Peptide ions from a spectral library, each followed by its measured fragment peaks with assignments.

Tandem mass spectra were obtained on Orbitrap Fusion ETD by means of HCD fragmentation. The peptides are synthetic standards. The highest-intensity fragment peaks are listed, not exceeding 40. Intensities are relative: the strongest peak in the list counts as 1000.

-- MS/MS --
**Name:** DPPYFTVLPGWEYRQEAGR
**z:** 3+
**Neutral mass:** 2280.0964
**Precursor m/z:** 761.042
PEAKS
115.0553 ... 36
120.0806 ... 34 = F immonium
125.0710 ... 34
136.0754 ... 43 = Y immonium
159.0914 ... 38 = W immonium
167.0813 ... 59
171.0759 ... 44
175.1189 ... 39 = y1
185.0919 ... 446 = a2
196.0608 ... 71
213.0867 ... 237 = b2
233.1281 ... 143 = int(PY-CO)
261.1229 ... 127 = int(PY)
292.1285 ... 103 = b3-H2O
303.1769 ... 68 = y3
310.1389 ... 169 = b3
330.1816 ... 41
408.1902 ... 45 = int(PYF)
440.2239 ... 43 = y7^2
445.2054 ... 50 = a4
473.2019 ... 88 = b4
491.2307 ... 51
509.2403 ... 35 = int(PYFT)
573.2648 ... 90
590.2959 ... 49
620.2705 ... 62 = b5
666.3089 ... 59 = y11-NH3^2
674.8222 ... 424 = y11^2
690.6788 ... 58
722.7003 ... 235 = y18^3
731.3655 ... 256 = y12^2
780.8983 ... 237 = y13^2
831.4231 ... 589 = y14^2
895.9544 ... 45 = y15-H2O^2
904.9576 ... 677 = y15^2
986.4892 ... 333 = y16^2
1026.5089 ... 66 = y17-NH3^2
1035.0149 ... 1000 = y17^2
1331.6086 ... 72 = y11-NH3
1348.6421 ... 39 = y11
Confidence: 0.99

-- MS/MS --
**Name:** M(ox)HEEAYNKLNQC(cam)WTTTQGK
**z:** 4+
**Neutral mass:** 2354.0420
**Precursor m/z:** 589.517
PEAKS
101.0709 ... 88 = Q immonium
110.0708 ... 163 = H immonium
120.0806 ... 260
129.1021 ... 271 = y1-H2O
130.0651 ... 529
130.0862 ... 88 = y1-NH3
133.0429 ... 211 = C(cam) immonium
136.0759 ... 391 = Y immonium
147.1129 ... 240 = y1
159.0914 ... 753 = W immonium
204.1348 ... 157 = y2
285.1015 ... 168 = b2
329.1829 ... 173
433.2413 ... 323 = y4
510.2606 ... 378
532.7627 ... 186
534.2864 ... 563 = y5
543.1854 ... 92 = b4
571.2886 ... 207
580.2864 ... 211
583.2752 ... 203
599.3172 ... 89
614.2209 ... 416 = b5
623.7817 ... 242 = b10^2
632.2970 ... 225
635.3346 ... 1000 = y6
677.3163 ... 158
677.8178 ... 186
679.2899 ... 91 = b11-NH3^2
687.8146 ... 250 = b11^2
731.4026 ... 179
736.6689 ... 172 = y18^3
759.3184 ... 203 = b12-NH3^2
767.8242 ... 215 = b12^2
774.9031 ... 87
777.2849 ... 202 = b6
789.9034 ... 153
821.4112 ... 319 = y7
878.4351 ... 357
952.4437 ... 223
Confidence: 0.99

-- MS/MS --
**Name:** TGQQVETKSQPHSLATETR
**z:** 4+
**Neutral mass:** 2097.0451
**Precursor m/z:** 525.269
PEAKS
101.0710 ... 144 = Q immonium
129.1023 ... 98
131.0815 ... 215 = a2
159.0764 ... 334 = b2
186.0876 ... 125 = int(GQ)
276.1665 ... 336 = y2
287.1348 ... 95 = b3
314.1451 ... 103 = int(GQQ)
485.9241 ... 166 = y13^3
506.2607 ... 355 = y4
516.5092 ... 92
520.7675 ... 156 = parent-H2O^4
521.0140 ... 268 = parent-NH3^4
521.2642 ... 192 = parent-NH3^4 M+1
522.9348 ... 119
561.9594 ... 217 = y15^3
577.2934 ... 304 = y5
592.9686 ... 98
598.6432 ... 323
598.9736 ... 675
604.6459 ... 288 = y16^3
613.8100 ... 192 = y11^2
635.6537 ... 201
641.3289 ... 443
641.6594 ... 1000
647.3314 ... 164 = y17^3
654.6625 ... 106
660.3344 ... 121
660.6653 ... 345
666.3394 ... 946 = y18^3
677.8563 ... 142 = y12^2
690.3792 ... 180 = y6
728.3815 ... 292 = y13^2
777.4099 ... 363 = y7
783.8940 ... 140 = y14-H2O^2
792.9015 ... 299 = y14^2
842.4341 ... 256 = y15^2
906.4664 ... 96 = y16^2
906.9650 ... 120 = y16^2 M+1
1011.5214 ... 151 = y9
Confidence: 0.99